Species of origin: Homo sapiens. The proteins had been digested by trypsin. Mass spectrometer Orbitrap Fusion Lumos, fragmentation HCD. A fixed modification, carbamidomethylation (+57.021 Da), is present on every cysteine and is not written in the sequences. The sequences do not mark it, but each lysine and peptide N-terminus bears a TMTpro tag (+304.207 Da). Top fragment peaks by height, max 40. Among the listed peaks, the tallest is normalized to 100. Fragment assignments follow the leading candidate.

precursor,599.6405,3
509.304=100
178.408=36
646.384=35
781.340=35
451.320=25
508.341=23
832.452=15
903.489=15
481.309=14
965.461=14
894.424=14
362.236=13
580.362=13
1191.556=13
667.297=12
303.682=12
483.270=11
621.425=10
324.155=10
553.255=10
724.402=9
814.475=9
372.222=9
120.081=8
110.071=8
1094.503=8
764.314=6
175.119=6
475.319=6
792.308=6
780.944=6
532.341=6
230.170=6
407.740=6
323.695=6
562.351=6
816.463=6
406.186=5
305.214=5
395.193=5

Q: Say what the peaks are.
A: 120.081 = immonium F | 175.119 = y1 | 305.214 = intact tag | 324.155 = internal-PPE | 362.236 = b1 | 395.193 = internal-PPEA | 406.186 = y3 | 481.309 = a2 | 509.304 = b2 | 553.255 = y4 | 667.297 = y5 | 764.314 = y6-NH3 | 781.340 = y6 | 832.452 = b5 | 894.424 = y7 | 903.489 = b6 | 965.461 = y8 | 1094.503 = y9 | 1191.556 = y10

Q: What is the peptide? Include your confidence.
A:
  GFPPEAINNFCAR (0.99)

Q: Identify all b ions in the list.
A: b1, b2, b5 and b6.

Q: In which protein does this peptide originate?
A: Glutamine--tRNA ligase (QARS1, P47897), residues 526 to 538.